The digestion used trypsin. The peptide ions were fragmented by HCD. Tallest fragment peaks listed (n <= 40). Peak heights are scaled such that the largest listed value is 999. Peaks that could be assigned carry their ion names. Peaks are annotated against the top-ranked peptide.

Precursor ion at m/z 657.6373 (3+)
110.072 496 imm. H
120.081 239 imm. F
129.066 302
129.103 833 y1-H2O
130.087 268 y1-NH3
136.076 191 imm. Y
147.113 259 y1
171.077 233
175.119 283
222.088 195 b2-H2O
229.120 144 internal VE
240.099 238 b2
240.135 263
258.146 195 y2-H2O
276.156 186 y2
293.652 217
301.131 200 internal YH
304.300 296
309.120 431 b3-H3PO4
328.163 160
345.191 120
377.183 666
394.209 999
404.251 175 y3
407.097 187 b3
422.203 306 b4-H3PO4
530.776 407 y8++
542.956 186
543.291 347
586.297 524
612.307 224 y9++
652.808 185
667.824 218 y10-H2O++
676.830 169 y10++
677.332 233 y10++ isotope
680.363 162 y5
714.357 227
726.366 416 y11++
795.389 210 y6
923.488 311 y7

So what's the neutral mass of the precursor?
Using (m/z − 1.00728) × 3, the mass is 1969.890 Da.

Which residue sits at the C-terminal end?
K, that is, lysine.

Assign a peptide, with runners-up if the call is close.
[Gln->pyro-Glu]-QQS[Phospho]LVEYHKDFEKEK - secure, 99%

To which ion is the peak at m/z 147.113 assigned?
The peak at m/z 147.113 is y1: the last residue (K), charge 1+.